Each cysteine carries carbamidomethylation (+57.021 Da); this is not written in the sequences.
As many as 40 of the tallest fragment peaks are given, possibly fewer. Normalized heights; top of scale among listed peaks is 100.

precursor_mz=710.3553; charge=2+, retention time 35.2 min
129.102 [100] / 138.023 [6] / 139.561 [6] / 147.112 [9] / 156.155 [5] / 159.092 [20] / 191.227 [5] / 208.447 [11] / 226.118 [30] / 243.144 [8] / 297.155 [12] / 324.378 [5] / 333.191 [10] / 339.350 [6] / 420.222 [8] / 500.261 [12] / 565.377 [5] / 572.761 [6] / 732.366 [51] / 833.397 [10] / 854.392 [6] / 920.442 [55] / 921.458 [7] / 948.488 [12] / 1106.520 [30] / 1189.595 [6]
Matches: {"ANKWSTPSGASWK": "very high, 99%"}
Formula: C64H94N18O19; Calculated mass: 1418.6943 Da; Precursor mass error: +1.3 ppm; Share of listed intensity explained: 71%; Cleavages seen: 6 of 12; Source protein: Peroxisomal bifunctional enzyme (EHHADH, Q08426); Protein positions: 278-290; Protein's organism: Homo sapiens; Measured neutral mass: 1418.696 Da
Assigned peaks:
y1-H2O: 129.102
y9: 920.442
y7: 732.366
y10: 1106.520
imm(W): 159.092
b4: 500.261
b3-NH3: 297.155
y2: 333.191
y1: 147.112
int NK: 243.144
y3: 420.222

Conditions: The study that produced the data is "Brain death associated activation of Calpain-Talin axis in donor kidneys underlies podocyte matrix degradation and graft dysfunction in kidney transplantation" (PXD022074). The biological source of the sample is Homo sapiens. The sample: run type: fraction series; material: kidney cortex biopsy, pooled; fraction: gel slice 09. The enzyme used for digestion was trypsin. Instrument = Q Exactive HF.